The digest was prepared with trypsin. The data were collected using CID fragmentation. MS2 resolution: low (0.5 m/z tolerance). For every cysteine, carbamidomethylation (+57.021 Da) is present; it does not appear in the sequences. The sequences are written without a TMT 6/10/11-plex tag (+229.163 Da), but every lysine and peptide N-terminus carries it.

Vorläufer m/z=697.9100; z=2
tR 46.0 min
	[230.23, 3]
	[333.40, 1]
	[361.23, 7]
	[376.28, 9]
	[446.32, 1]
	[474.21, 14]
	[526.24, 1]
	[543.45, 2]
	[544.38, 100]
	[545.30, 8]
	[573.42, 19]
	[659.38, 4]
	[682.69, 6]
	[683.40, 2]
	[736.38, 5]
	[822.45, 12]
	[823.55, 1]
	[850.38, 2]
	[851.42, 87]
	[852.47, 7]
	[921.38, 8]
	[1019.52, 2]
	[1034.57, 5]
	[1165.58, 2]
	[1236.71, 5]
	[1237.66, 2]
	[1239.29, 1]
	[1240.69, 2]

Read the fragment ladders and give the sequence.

Precursor neutral mass is 1393.805 Da (m/z 697.9100, charge state 2+).

We read the y series from the C-terminus, starting from water plus a proton (19.018):
y1 376.28: +357.26 = K(+229.16)
y3 544.38: +168.10 = a gap (could be A + P, in either order)
y4 659.38: +115.00 = D
y5 822.45: +163.07 = Y
y6 921.38: +98.93 = V
y7 1034.57: +113.19 = L/I
Intact peptide (MH+) less the final y ion: 360.24 = M with the terminal +229.16

b ions, from the N-terminus, starting at a proton (1.007):
b1 361.23: +360.22 = M with the terminal +229.16
b2 474.21: +112.98 = L/I
b3 573.42: +99.21 = V
b4 736.38: +162.96 = Y
b5 851.42: +115.04 = D
b7 1019.52: +168.10 = a gap (could be A + P, in either order)
From the last b ion to the whole peptide (MH+ - H2O): 357.28 = K(+229.16)

Result: MLVYD{168.10}K, incomplete where a mass is shown. Leu and Ile weigh the same, so both are written L.

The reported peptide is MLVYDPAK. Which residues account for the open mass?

168.10: PA, 168.090 by calculation
Total: 1393.805 Da calculated, 1393.805 Da from the precursor.

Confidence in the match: confident
Identified fragments: 361.23: b1+ | 376.28: y1+ | 446.32: a2+ | 474.21: b2+ | 544.38: y3+ | 573.42: b3+ | 659.38: y4+ | 736.38: b4+ | 822.45: y5+ | 823.55: y5+ isotope | 851.42: b5+ | 852.47: b5+ isotope | 921.38: y6+ | 1019.52: b7+ | 1034.57: y7+